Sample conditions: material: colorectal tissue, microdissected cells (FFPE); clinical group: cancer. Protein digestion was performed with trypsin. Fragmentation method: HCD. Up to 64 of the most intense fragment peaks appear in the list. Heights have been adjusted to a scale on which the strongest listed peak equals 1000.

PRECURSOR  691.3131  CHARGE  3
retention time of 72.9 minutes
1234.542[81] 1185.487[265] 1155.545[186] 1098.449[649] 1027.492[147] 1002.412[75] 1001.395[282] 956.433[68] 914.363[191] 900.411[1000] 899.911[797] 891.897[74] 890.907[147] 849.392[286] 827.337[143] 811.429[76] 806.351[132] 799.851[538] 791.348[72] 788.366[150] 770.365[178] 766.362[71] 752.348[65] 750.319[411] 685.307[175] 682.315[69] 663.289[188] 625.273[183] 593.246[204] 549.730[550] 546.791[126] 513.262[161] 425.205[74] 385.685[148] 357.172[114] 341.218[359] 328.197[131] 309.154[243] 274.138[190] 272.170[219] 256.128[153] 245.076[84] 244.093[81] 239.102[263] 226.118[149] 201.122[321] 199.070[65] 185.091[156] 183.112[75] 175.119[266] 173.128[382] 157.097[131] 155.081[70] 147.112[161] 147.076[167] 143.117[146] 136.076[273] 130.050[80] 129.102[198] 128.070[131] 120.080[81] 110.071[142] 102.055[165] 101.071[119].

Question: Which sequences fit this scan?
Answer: LSSSSPGATVSPSSSDAEYDK
Assignment confidence: almost certain
Also possible: none

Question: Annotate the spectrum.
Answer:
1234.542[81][?] 1185.487[265][y11] 1155.545[186][?] 1098.449[649][y10] 1027.492[147][?] 1002.412[75][?] 1001.395[282][y9] 956.433[68][?] 914.363[191][y8] 900.411[1000][?] 899.911[797][?] 891.897[74][?] 890.907[147][?] 849.392[286][y17++] 827.337[143][y7] 811.429[76][?] 806.351[132][?] 799.851[538][?] 791.348[72][?] 788.366[150][b9] 770.365[178][b9-H2O] 766.362[71][?] 752.348[65][?] 750.319[411][?] 685.307[175][precursor-H2O+++] 682.315[69][?] 663.289[188][?] 625.273[183][y5] 593.246[204][y11++] 549.730[550][y10++] 546.791[126][?] 513.262[161][internal PGATVS] 425.205[74][y3] 385.685[148][?] 357.172[114][b4-H2O] 341.218[359][?] 328.197[131][?] 309.154[243][?] 274.138[190][?] 272.170[219][?] 256.128[153][?] 245.076[84][?] 244.093[81][?] 239.102[263][?] 226.118[149][internal PGA] 201.122[321][b2] 199.070[65][?] 185.091[156][?] 183.112[75][b2-H2O] 175.119[266][?] 173.128[382][a2] 157.097[131][?] 155.081[70][?] 147.112[161][y1] 147.076[167][?] 143.117[146][?] 136.076[273][Imm-Y] 130.050[80][?] 129.102[198][y1-H2O] 128.070[131][?] 120.080[81][?] 110.071[142][?] 102.055[165][Imm-E] 101.071[119][?].

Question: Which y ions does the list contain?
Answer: y1, y3, y5, y7, y8, y9, y10, y11 and y17.

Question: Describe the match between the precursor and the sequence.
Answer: The m/z should be 691.3149 in theory, so the error is -2.6 ppm.